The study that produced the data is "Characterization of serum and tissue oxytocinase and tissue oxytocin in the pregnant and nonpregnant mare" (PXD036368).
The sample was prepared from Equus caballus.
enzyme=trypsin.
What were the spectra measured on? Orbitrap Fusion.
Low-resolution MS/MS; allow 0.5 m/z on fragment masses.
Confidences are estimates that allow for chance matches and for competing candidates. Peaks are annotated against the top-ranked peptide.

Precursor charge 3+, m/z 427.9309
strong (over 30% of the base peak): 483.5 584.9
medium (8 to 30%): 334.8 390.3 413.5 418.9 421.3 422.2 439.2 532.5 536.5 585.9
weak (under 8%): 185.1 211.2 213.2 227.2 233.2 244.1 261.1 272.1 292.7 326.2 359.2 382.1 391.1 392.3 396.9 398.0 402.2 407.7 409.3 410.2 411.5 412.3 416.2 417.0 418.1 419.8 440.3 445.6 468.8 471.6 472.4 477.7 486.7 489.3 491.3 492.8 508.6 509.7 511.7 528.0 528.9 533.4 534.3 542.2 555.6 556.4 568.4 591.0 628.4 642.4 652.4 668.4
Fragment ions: y9 2+ (536.5), y10 2+ (584.9), y10 3+ (390.3), b2 (211.2), b4 (439.2), y7-H2O 2+ (413.5), b4-H2O (421.3), b4 M+1 (440.3)
Suggested sequence: IPLDEKNIVLK
Est. probability: 95%
Modified residues: none
Formula: C59H104N14O17
Monoisotopic mass: 1280.7704 Da
Precursor neutral mass: 1280.771 Da
Order not shown by the fragments: L3-D4, E5-K11